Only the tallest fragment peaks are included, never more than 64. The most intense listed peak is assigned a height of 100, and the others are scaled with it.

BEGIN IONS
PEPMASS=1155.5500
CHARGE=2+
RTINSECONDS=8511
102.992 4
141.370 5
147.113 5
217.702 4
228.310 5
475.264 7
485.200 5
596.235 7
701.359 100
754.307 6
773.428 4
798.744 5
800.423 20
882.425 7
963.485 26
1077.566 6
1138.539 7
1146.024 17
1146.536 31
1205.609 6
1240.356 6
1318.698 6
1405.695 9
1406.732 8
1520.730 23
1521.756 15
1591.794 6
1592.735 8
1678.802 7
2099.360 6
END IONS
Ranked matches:
1) QNSATESADSIEIYVPEAQTR as its M+1 isotope: high, 90%
Elemental formula: C96H153N27O39
Share of listed intensity explained: 69%
From protein: Disks large-associated protein 4 (DLGAP4, Q9Y2H0)
Protein's organism: Homo sapiens
Neutral mass: 2309.085 Da (M+1 peak)
Residues the ladder does not order: Q1-E6, D9-S10, E12-I13, P16-E17, A18-R21
Annotated peaks:
475.264,y_4
485.200,b_5-NH3
701.359,y_6
800.423,y_7
963.485,y_8
1146.024,prec-H2O^2+
1146.536,prec-NH3^2+
1205.609,y_10
1318.698,y_11
1520.730,y_13
1591.794,y_14
1678.802,y_15

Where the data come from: Sample organism: Homo sapiens. For digestion, trypsin was used. Ions fragmented via HCD.